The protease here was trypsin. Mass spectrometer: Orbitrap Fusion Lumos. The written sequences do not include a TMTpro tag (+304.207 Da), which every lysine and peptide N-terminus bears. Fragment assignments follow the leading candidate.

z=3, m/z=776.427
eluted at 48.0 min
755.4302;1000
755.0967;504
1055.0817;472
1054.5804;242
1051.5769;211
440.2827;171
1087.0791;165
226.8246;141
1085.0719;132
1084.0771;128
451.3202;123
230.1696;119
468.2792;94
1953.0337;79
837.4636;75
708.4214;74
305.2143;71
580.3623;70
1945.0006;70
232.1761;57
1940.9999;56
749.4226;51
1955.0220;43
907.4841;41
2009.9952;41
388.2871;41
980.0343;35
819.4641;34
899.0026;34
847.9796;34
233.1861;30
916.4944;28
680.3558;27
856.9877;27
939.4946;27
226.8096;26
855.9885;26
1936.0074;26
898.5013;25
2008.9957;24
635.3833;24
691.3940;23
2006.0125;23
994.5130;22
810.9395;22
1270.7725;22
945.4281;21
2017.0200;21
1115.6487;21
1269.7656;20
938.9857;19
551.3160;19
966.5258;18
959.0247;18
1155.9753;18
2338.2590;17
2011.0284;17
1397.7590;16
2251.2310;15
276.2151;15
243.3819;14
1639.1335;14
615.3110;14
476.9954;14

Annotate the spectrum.
| m/z | ion |
|---|---|
| 755.4302 | prec-CH4SO(3+) iso1 |
| 755.0967 | prec-CH4SO(3+) |
| 440.2827 | a1 |
| 451.3202 | y1 |
| 468.2792 | b1 |
| 837.4636 | y4 |
| 708.4214 | y3 |
| 305.2143 | whole tag |
| 580.3623 | y2 |
| 847.9796 | y9-H2O(2+) |
| 680.3558 | b3-CH4SO |
| 856.9877 | y9(2+) |
| 939.4946 | b10(2+) iso1 |
| 635.3833 | y5(2+) |
| 691.3940 | y3-NH3 |
| 994.5130 | b6-CH4SO |
| 1270.7725 | y5 iso1 |
| 945.4281 | b5 |
| 1269.7656 | y5 |
| 938.9857 | b10(2+) |
| 551.3160 | b2-CH4SO |
| 615.3110 | b2 |

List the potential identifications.
YM(+15.99)ENSLKEQEK, 99%

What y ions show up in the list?
y1, y2, y3, y4, y5 and y9.

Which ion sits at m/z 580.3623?
At m/z 580.3623 the ion is y2, which denotes the last 2 residues (EK), charge 1+.

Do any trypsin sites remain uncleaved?
1 missed, following K7.